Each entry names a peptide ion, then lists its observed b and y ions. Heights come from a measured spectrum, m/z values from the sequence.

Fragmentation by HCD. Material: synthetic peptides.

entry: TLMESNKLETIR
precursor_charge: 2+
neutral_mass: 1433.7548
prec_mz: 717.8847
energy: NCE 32
peak_list:
  215.139: 1.000  # b2
  610.819: 0.980  # y10++
  1220.630: 0.870  # y10
  960.547: 0.770  # y8
  1089.590: 0.720  # y9
  631.377: 0.470  # y5
  518.293: 0.310  # y4
  175.119: 0.290  # y1
  873.515: 0.290  # y7
  389.251: 0.260  # y3
  759.472: 0.260  # y6
  667.361: 0.230  # y11++
  545.299: 0.200  # y9++
  480.777: 0.170  # y8++
  346.180: 0.130  # b3
  288.203: 0.080  # y2
  1046.519: 0.060  # b9
  437.261: 0.040  # y7++
  475.222: 0.040  # b4
  917.476: 0.040  # b8
  380.240: 0.020  # y6++
  804.392: 0.020  # b7
  1333.714: 0.020  # y11

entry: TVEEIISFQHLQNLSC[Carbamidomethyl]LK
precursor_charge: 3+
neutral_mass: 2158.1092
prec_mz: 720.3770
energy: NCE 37
peak_list:
  201.123: 1.000  # b2
  507.260: 0.380  # y4
  1112.588: 0.360  # y9
  975.529: 0.340  # y8
  734.387: 0.280  # y6
  862.445: 0.280  # y7
  330.166: 0.270  # b3
  420.228: 0.270  # y3
  459.209: 0.270  # b4
  147.113: 0.250  # y1
  260.197: 0.250  # y2
  556.798: 0.200  # y9++
  737.877: 0.200  # y12++
  794.419: 0.150  # y13++
  1474.747: 0.130  # y12
  620.344: 0.110  # y5
  694.361: 0.080  # y11++
  1240.647: 0.070  # y10
  1387.715: 0.060  # y11
  572.293: 0.050  # b5
  850.961: 0.030  # y14++
  915.483: 0.020  # y15++
  980.004: 0.020  # y16++
  1587.831: 0.020  # y13

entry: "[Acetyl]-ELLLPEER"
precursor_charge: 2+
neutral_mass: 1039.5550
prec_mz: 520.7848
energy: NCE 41
peak_list:
  530.257: 1.000  # y4
  285.145: 0.850  # b2
  175.119: 0.620  # y1
  643.341: 0.550  # y5
  304.162: 0.450  # y2
  756.425: 0.280  # y6
  265.632: 0.100  # y4++
  398.229: 0.100  # b3
  869.509: 0.080  # y7
  433.204: 0.030  # y3
  322.174: 0.010  # y5++
  511.313: 0.010  # b4

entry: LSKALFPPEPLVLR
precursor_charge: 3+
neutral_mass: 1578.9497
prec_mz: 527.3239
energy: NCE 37
peak_list:
  597.408: 1.000  # y5
  823.504: 0.560  # y7
  660.408: 0.220  # b6
  460.782: 0.180  # y8++
  299.208: 0.160  # y5++
  387.271: 0.160  # y3
  500.355: 0.140  # y4
  726.451: 0.110  # y6
  175.119: 0.100  # y1
  920.556: 0.080  # y8
  288.203: 0.040  # y2
  379.234: 0.040  # b7++
  400.255: 0.040  # b4
  412.255: 0.040  # y7++
  513.340: 0.040  # b5
  757.461: 0.030  # b7
  329.218: 0.020  # b3
  983.556: 0.020  # b9
  201.123: 0.010  # b2

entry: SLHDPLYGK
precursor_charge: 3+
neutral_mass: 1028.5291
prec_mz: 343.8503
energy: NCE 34
peak_list:
  204.134: 1.000  # y2
  367.198: 0.670  # y3
  453.209: 0.560  # b4
  147.113: 0.380  # y1
  338.182: 0.210  # b3
  227.108: 0.160  # b4++
  550.262: 0.140  # b5
  577.334: 0.050  # y5
  480.282: 0.040  # y4
  275.635: 0.030  # b5++
  169.595: 0.020  # b3++
  201.123: 0.020  # b2
  415.214: 0.020  # y7++
  184.102: 0.010  # y3++
  663.346: 0.010  # b6
  692.361: 0.010  # y6

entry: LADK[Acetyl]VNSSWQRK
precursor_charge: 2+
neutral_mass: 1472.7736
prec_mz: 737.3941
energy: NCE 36
peak_list:
  905.459: 1.000  # y7
  1004.527: 0.560  # y8
  791.416: 0.300  # y6
  1289.660: 0.210  # y10
  185.128: 0.160  # b2
  645.333: 0.150  # y10++
  704.384: 0.140  # y5
  470.261: 0.120  # b4
  587.820: 0.120  # y9++
  1174.633: 0.120  # y9
  617.352: 0.100  # y4
  303.214: 0.060  # y2
  680.852: 0.050  # y11++
  147.113: 0.040  # y1
  300.155: 0.040  # b3

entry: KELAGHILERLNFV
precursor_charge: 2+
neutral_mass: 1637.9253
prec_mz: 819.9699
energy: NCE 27
peak_list:
  761.430: 1.000  # b13++
  687.896: 0.833  # b12++
  1197.674: 0.667  # y10
  691.401: 0.500  # y12++
  755.922: 0.500  # y13++
  890.509: 0.500  # y7
  1003.594: 0.500  # y8
  636.346: 0.333  # b6
  749.430: 0.333  # b7
  1140.652: 0.333  # y9
  1268.711: 0.333  # y11
  442.266: 0.167  # b4
  499.287: 0.167  # b5
  648.383: 0.167  # y5
  777.425: 0.167  # y6
  1381.795: 0.167  # y12

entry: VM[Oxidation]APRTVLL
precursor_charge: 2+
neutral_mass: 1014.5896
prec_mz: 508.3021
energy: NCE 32
peak_list:
  769.493: 1.000  # y7
  698.456: 0.510  # y6
  771.418: 0.440  # b7
  132.102: 0.420  # y1
  247.111: 0.270  # b2
  884.502: 0.210  # b8
  916.528: 0.180  # y8
  672.350: 0.170  # b6
  245.186: 0.160  # y2
  336.679: 0.110  # b6++
  318.148: 0.090  # b3
  601.403: 0.060  # y5